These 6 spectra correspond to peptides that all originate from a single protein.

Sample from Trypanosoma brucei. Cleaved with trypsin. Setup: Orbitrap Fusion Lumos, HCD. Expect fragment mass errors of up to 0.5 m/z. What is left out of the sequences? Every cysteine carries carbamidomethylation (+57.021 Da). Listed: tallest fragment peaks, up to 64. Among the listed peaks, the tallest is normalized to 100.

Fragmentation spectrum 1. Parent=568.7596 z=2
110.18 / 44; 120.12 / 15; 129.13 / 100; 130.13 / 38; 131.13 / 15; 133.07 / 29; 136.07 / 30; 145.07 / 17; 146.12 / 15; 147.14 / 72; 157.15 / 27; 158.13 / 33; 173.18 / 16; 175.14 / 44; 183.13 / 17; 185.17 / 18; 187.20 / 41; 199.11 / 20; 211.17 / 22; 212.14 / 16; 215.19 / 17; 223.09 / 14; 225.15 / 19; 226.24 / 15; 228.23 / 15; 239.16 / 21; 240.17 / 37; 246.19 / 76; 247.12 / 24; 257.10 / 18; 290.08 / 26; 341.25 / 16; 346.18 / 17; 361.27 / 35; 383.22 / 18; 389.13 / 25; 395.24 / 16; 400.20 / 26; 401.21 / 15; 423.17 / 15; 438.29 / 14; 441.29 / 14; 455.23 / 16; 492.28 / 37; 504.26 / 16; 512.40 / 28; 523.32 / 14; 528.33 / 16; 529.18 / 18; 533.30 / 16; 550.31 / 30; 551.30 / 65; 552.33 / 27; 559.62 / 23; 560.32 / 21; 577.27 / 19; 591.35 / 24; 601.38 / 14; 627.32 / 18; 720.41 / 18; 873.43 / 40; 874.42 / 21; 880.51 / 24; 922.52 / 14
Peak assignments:
mz,ion
147.14,y(1) +K
246.19,y(2) +V
361.27,y(3) +D
492.28,y(4) +M
591.35,y(5) +V
720.41,y(6) +E
880.51,y(7) +C
257.10,b(2) +QQ
129.13,y(1)-H2O
228.23,y(2)-H2O
239.16,b(2)-H2O
240.17,b(2)-NH3
400.20,b(3)-NH3
529.18,b(4)-NH3
627.32,b(5)-H2O
389.13,a(3)
Matches:
1. QQCEVMDVK (prob. 99%)

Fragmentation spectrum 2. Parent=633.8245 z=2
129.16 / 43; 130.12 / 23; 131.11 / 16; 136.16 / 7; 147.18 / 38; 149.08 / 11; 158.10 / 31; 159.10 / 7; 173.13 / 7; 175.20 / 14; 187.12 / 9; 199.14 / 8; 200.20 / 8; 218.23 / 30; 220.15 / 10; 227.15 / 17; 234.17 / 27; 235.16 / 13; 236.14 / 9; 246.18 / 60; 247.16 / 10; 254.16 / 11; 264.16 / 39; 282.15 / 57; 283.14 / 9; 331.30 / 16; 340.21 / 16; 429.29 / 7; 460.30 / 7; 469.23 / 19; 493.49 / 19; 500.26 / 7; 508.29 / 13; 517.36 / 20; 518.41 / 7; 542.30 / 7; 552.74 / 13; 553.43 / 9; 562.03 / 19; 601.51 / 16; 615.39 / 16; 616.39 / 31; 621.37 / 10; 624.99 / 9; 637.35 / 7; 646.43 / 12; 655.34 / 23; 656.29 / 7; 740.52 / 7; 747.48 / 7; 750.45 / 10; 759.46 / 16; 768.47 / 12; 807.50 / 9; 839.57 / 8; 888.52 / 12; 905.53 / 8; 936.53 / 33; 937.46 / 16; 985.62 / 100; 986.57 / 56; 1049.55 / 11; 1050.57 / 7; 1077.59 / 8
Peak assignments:
mz,ion
147.18,y(1) +K
218.23,y(2) +A
331.30,y(3) +L
460.30,y(4) +E
517.36,y(5) +G
646.43,y(6) +E
759.46,y(7) +I
888.52,y(8) +E
985.62,y(9) +P
493.49,y(9) 2+
562.03,y(10) 2+ +H
282.15,b(3) +GSH
508.29,b(5) +PE
621.37,b(6) +I
750.45,b(7) +E
807.50,b(8) +G
936.53,b(9) +E
1049.55,b(10) +L
129.16,y(1)-H2O
200.20,y(2)-H2O
500.26,y(5)-NH3
264.16,b(3)-H2O
254.16,a(3)
624.99,precursor-H2O 2+
518.41,y(5) isotope
937.46,b(9) isotope
986.57,y(9) isotope
1050.57,b(10) isotope
Matches:
1. GSHPEIEGELAK (prob. 99%)

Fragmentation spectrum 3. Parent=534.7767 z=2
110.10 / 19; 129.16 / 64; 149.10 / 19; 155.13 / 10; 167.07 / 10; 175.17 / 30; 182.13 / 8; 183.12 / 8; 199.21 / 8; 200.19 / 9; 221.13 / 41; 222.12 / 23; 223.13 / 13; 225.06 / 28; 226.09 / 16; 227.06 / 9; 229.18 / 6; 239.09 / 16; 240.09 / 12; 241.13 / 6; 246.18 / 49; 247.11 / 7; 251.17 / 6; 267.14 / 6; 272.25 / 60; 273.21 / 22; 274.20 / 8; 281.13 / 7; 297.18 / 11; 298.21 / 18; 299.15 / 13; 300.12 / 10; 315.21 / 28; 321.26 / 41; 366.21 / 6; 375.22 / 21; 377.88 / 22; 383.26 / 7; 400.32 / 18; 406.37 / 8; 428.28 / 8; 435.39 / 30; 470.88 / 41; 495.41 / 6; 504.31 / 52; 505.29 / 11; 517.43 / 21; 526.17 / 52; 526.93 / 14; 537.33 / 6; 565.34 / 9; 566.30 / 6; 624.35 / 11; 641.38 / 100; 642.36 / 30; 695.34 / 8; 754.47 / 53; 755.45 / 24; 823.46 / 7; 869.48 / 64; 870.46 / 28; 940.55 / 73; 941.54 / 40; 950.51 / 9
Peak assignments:
mz,ion
175.17,y(1) +R
246.18,y(2) +A
375.22,y(3) +E
504.31,y(4) +E
641.38,y(5) +H
321.26,y(5) 2+
754.47,y(6) +I
377.88,y(6) 2+
869.48,y(7) +D
435.39,y(7) 2+
940.55,y(8) +A
470.88,y(8) 2+
200.19,b(2) +KA
315.21,b(3) +D
428.28,b(4) +I
565.34,b(5) +H
823.46,b(7) +EE
229.18,y(2)-NH3
624.35,y(5)-NH3
182.13,b(2)-H2O
297.18,b(3)-H2O
298.21,b(3)-NH3
400.32,a(4)
537.33,a(5)
526.17,precursor-H2O 2+
110.10,immonium H
505.29,y(4) isotope
642.36,y(5) isotope
755.45,y(6) isotope
870.46,y(7) isotope
941.54,y(8) isotope
Matches:
1. KADIHEEAR (prob. 99%)

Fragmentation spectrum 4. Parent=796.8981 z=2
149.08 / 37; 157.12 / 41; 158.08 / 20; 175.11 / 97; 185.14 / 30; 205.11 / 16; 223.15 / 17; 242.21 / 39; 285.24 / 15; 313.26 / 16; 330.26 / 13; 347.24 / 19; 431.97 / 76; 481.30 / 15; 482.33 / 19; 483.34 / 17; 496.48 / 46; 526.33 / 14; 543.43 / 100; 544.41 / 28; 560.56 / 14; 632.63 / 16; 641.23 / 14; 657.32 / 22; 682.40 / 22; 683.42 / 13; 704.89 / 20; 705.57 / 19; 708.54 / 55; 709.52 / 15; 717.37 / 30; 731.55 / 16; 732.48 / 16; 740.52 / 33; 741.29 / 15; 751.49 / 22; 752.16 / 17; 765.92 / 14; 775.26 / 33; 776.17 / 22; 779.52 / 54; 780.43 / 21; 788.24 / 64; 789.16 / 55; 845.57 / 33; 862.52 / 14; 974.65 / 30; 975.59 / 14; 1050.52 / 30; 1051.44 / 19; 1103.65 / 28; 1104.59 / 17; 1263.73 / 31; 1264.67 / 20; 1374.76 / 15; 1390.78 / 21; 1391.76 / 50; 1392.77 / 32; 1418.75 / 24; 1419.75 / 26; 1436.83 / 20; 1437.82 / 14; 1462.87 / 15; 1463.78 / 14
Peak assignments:
mz,ion
175.11,y(1) +R
347.24,y(3) +AT
543.43,y(5) +PV
862.52,y(7) +YR
431.97,y(7) 2+
496.48,y(8) 2+ +E
704.89,y(12) 2+
740.52,y(13) 2+ +A
185.14,b(2) +IA
242.21,b(3) +G
313.26,b(4) +A
1050.52,b(9)
1418.75,b(13)
330.26,y(3)-NH3
526.33,y(5)-NH3
682.40,y(6)-NH3
974.65,y(8)-NH3
1103.65,y(9)-NH3
285.24,a(4)
157.12,a(2) or y(1)-H2O
731.55,y(13)-H2O 2+ or b(7)
1390.78,y(12)-H2O or a(13)
788.24,precursor-H2O 2+
544.41,y(5) isotope
975.59,y(8)-NH3 isotope
1051.44,b(9) isotope
1104.59,y(9)-NH3 isotope
1419.75,b(13) isotope
Matches:
1. IAGACEEYRPVATR (prob. 99%)

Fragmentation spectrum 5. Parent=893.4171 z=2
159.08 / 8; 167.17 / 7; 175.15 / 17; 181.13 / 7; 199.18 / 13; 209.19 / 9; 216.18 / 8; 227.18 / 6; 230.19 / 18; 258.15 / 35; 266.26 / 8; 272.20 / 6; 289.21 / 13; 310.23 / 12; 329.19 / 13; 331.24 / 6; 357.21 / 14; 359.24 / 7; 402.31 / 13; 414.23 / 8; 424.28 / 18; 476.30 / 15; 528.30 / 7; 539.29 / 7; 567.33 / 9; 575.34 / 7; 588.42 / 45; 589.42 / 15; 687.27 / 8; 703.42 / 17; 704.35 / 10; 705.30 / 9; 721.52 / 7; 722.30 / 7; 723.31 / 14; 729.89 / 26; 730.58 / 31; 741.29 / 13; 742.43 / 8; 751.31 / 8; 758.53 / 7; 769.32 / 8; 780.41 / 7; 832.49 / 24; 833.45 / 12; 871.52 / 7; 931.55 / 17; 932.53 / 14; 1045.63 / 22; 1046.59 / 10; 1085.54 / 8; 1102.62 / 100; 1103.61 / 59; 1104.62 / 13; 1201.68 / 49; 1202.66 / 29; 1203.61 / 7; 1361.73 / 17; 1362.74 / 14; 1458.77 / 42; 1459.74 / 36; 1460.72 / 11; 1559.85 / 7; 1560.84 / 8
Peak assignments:
mz,ion
175.15,y(1) +R
289.21,y(2) +N
402.31,y(3) +L
588.42,y(4) +W
703.42,y(5) +D
832.49,y(6) +E
931.55,y(7) +V
1045.63,y(8) +N
1102.62,y(9) +G
1201.68,y(10) +V
1361.73,y(11) +C
1458.77,y(12) +P
729.89,y(12) 2+
1559.85,y(13) +T
780.41,y(13) 2+
227.18,b(2) +EP
741.29,b(7)
272.20,y(2)-NH3
1085.54,y(9)-NH3
209.19,b(2)-H2O
310.23,b(3)-H2O
567.33,b(5)-H2O
723.31,b(7)-H2O
199.18,a(2)
159.08,immonium W
589.42,y(4) isotope
742.43,b(7) isotope
833.45,y(6) isotope
1046.59,y(8) isotope
1103.61,y(9) isotope
1202.66,y(10) isotope
1362.74,y(11) isotope
1459.74,y(12) isotope
1560.84,y(13) isotope
Matches:
1. EPTPCVGNVEDWLNR (prob. 99%)

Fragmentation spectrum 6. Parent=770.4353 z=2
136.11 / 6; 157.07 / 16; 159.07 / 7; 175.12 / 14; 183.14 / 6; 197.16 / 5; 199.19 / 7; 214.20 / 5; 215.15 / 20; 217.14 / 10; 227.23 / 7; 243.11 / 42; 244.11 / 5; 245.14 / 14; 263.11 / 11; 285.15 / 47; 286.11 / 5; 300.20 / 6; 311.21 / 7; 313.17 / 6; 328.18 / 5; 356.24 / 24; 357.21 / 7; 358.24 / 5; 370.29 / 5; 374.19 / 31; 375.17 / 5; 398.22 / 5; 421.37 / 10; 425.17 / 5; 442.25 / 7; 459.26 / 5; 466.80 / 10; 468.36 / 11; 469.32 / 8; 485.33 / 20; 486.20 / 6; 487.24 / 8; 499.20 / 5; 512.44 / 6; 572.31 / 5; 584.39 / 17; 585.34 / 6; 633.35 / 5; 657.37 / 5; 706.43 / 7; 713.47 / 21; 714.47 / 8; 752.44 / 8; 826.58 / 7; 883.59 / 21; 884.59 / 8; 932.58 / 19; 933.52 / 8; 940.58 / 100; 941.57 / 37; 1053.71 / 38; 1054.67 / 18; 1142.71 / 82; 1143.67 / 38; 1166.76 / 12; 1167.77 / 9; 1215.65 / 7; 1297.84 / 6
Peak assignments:
mz,ion
175.12,y(1) +R
485.33,y(5)
584.39,y(6) +V
713.47,y(7) +E
826.58,y(8) +I
883.59,y(9) +G
442.25,y(9) 2+
940.58,y(10) +G
1053.71,y(11) +L
1166.76,y(12) +L
1297.84,y(13) +M
243.11,b(2) +EL
374.19,b(3) +M
487.24,b(4) +L
657.37,b(6) +LG
714.47,b(7) +G
157.07,y(1)-H2O
300.20,y(3)-NH3
370.29,y(4)-H2O
468.36,y(5)-NH3
356.24,b(3)-H2O
215.15,a(2)
459.26,a(4)
572.31,a(5)
375.17,b(3) isotope
486.20,y(5) isotope
585.34,y(6) isotope
884.59,y(9) isotope
941.57,y(10) isotope
1054.67,y(11) isotope
1167.77,y(12) isotope
Matches:
1. ELMLLGGIEVPAAAR (prob. 99%)

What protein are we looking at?
Dynein heavy chain, putative (Tb03.27F10.490, Q57WX6).